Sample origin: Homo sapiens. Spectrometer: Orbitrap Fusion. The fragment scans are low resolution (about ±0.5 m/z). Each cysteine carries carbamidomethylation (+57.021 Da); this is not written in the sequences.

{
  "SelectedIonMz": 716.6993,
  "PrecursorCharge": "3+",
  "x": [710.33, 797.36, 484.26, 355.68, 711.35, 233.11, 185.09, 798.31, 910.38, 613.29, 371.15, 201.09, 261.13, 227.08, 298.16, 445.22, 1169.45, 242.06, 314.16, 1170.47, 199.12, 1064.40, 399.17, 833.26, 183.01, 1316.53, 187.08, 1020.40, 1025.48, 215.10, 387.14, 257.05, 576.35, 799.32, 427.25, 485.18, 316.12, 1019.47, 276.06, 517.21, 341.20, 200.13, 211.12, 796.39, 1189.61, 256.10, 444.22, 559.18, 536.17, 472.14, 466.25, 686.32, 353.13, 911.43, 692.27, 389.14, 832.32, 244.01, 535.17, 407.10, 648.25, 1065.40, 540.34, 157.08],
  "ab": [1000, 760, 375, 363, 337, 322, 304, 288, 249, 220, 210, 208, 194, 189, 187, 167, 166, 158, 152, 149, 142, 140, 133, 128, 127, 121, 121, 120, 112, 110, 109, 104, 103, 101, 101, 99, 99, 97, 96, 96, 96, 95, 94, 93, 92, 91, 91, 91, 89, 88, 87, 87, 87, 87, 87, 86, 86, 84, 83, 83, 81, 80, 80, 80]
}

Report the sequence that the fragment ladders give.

From precursor m/z 716.6993 and charge 3+, the neutral mass comes to 2147.076 Da.

Here is the y series, read from the C-terminus and starting from water plus a proton (19.018):
y ion 185.09: +166.07 = a gap that this step does not resolve
y ion 314.16: +129.07 = E
y ion 371.15: +56.99 = G
y ion 484.26: +113.11 = L/I
y ion 613.29: +129.03 = E
y ion 710.33: +97.04 = P
y ion 797.36: +87.03 = S
y ion 910.38: +113.02 = L/I
y ion 1025.48: +115.10 = D
y ion 1169.45: +143.97 = a gap that could be G + S
y ion 1316.53: +147.08 = F
Step from the final y ion to the whole peptide (MH+): 831.55 = a gap that this step does not resolve

Reading the b ions from the N-terminus, with a proton (1.007) as the start:
b2 261.13: +260.12 = a gap that could be E + M, or F + L/I, or L/I + M(+15.99), or P + Y
b ion 576.35: +315.22 = a gap that could be E + W
b ion 832.32: +255.97 = perhaps K/Q + K/Q

Putting the steps together: [260.12][315.22][255.97]F[143.97]DLSPELGE[166.07]. This is not a full sequence. L = Leu or Ile.

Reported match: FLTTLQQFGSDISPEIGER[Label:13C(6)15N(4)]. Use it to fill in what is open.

- FL: calculated 260.152, observed 260.12
- TTL: calculated 315.179, observed 315.22
- QQ: calculated 256.117, observed 255.97
- GS: calculated 144.053, observed 143.97
- R[Label:13C(6)15N(4)]: calculated 166.109, observed 166.07
Calculated mass 2147.077 Da; observed 2147.076 Da.

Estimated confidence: confident, 99%
Interpreted peaks:
  185.09 y1
  233.11 a2
  261.13 b2
  314.16 y2
  353.13 y3-H2O
  355.68 y6^2+
  371.15 y3
  399.17 y7^2+
  445.22 b4-H2O
  466.25 y4-H2O
  484.26 y4
  485.18 y4 isotope
  576.35 b5
  613.29 y5
  686.32 b6-H2O
  710.33 y6
  711.35 y6 isotope
  797.36 y7
  798.31 y7 isotope
  832.32 b7
  910.38 y8
  911.43 y8 isotope
  1025.48 y9
  1169.45 y11
  1170.47 y11 isotope
  1316.53 y12